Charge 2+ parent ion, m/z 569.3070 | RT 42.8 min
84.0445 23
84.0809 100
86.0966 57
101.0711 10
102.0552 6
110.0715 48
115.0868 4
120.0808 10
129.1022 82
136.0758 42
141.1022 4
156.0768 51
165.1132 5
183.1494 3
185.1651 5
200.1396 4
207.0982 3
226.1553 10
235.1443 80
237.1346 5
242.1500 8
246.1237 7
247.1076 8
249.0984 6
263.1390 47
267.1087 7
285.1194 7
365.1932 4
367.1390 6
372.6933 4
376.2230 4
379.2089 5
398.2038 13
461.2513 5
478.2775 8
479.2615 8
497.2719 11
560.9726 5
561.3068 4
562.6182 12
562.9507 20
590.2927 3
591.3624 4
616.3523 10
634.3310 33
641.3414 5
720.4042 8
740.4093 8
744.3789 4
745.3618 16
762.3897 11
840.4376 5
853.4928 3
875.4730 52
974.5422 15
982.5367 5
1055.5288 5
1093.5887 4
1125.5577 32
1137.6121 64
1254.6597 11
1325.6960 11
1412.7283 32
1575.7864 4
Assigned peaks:
y1	156.0768
y2	285.1194
y3	398.2038
y4	497.2719
y5	634.3310
y6	762.3897
y7	875.4730
y8	974.5422
b2	263.1390
b3	376.2230
b5	641.3414
b6	740.4093
b7	853.4928
b8	982.5367
y2-H2O	267.1087
y4-H2O	479.2615
y6-H2O	744.3789
y6-NH3	745.3618
y6-H2O^2	372.6933
a2	235.1443
precursor	1137.6121
internal HV	237.1346
internal IQ	242.1500
internal QHV	365.1932
internal IQH	379.2089
internal VIQH	478.2775
imm. E-H2O	84.0445
imm. L/I	86.0966
imm. Q	101.0711
imm. E	102.0552
imm. H	110.0715
imm. Y	136.0758
Peptide candidates:
* YVIQHVLEH (99%)
Elemental formula: C53H80N14O14 | Calculated monoisotopic mass: 1136.5978 Da | Matched intensity: 61% | Bond coverage: 8 of 8 | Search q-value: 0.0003 | Observed mass: 1136.599 Da | Residues whose order the peaks leave open: none

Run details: Species listed for the study: Homo sapiens and Human immunodeficiency virus 1. Conditions of this sample: strain: CD4.221-C*12:02; material: B lymphoblastoid cells; treatment: HIV-1 NL4-3 PolV472A infection; genotype: virus Pol V472A mutant; time: 3 days post infection; extract: HLA class I peptides (W6/32 immunoprecipitation); fraction: even fraction pool. The samples were not digested with a protease. Mass spectrometer: Q Exactive HF.